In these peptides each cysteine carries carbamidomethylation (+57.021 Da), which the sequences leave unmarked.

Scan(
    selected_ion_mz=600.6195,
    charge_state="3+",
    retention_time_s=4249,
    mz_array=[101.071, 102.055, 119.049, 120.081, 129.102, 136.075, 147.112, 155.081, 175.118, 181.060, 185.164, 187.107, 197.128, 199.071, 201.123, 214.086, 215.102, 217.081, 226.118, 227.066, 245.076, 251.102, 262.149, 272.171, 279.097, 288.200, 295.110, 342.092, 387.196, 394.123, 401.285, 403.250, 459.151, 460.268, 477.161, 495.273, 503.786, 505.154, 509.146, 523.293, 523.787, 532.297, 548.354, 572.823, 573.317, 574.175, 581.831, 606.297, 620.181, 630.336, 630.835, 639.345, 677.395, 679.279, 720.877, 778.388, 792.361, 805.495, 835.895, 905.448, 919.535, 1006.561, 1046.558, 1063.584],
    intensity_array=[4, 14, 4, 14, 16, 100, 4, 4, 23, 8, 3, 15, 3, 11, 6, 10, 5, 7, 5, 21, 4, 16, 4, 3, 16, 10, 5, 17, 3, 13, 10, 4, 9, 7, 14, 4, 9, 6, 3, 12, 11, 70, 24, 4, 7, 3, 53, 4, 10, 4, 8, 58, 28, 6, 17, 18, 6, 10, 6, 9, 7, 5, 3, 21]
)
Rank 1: EDDYDVGSNKEFLLR, probability 99%
Molecular formula: C78H118N20O29
Theoretical neutral mass: 1798.8374 Da
Precursor mass error: -0.4 ppm
Share of listed intensity explained: 83%
Backbone bonds with an ion: 14 of 14
Protein's organism: Marchantia polymorpha
Precursor neutral mass: 1798.837 Da
Stretches of unproven order: none
Annotated peaks: 175.118 y1 +R; 288.200 y2 +L; 401.285 y3 +L; 548.354 y4 +F; 677.395 y5 +E; 805.495 y6 +K; 403.250 y6^2+; 919.535 y7 +N; 460.268 y7^2+; 1006.561 y8 +S; 503.786 y8^2+; 1063.584 y9 +G; 532.297 y9^2+; 581.831 y10^2+ +V; 639.345 y11^2+ +D; 720.877 y12^2+ +Y; 778.388 y13^2+ +D; 835.895 y14^2+ +D; 245.076 b2 +ED; 495.273 y8-NH3^2+; 1046.558 y9-NH3; 523.293 y9-H2O^2+; 523.787 y9-NH3^2+; 572.823 y10-H2O^2+; 573.317 y10-NH3^2+; 630.336 y11-H2O^2+; 630.835 y11-NH3^2+; 227.066 b2-H2O; 342.092 b3-H2O; 505.154 b4-H2O; 620.181 b5-H2O; 102.055 a1; 217.081 a2; 187.107 int(DV-CO); 215.102 int(DV); 251.102 int(DY-CO); 279.097 int(DY); 387.196 int(GSNK); 394.123 int(DDY); 120.081 imm F; 136.075 imm Y

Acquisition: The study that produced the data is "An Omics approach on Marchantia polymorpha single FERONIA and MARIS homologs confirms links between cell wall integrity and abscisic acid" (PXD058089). Organism of origin: Marchantia polymorpha. Sample details: run type: fraction series; material: thallus with rhizoids; pooled conditions: Tak-1, Tak-2, Mpfer-1, Mpmri-1; extract: strong cation exchange fractionation; fraction: SCX fraction 7. The protease used was trypsin. Fragment spectra were generated by HCD and measured on Q Exactive Plus.